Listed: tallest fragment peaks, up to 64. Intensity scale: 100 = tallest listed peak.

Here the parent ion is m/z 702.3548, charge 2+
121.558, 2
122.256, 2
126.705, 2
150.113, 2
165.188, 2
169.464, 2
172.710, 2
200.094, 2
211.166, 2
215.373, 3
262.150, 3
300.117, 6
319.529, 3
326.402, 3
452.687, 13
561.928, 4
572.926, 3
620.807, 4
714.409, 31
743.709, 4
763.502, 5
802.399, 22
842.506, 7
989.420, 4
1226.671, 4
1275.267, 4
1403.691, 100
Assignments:
262.150 y2 +SR
714.409 y6
842.506 y7 +K
300.117 b3-H2O
Candidate sequences:
#1 (ac)-STSEDKPEIISR, probable, 90%
PTMs: acetylation on the N-terminus | Elemental formula: C58H98N16O24 | Matched intensity: 20% | Precursor neutral mass: 1402.695 Da | Stretches of unproven order: S1-D5, P7-I10, S11-R12

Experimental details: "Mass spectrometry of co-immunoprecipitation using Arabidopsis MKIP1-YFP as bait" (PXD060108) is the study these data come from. Sample: Arabidopsis thaliana. Digest: trypsin. Instrument for these spectra: Q Exactive. These are deconvoluted peaks, so an ion of higher charge, the precursor included, can appear at its 1+ m/z.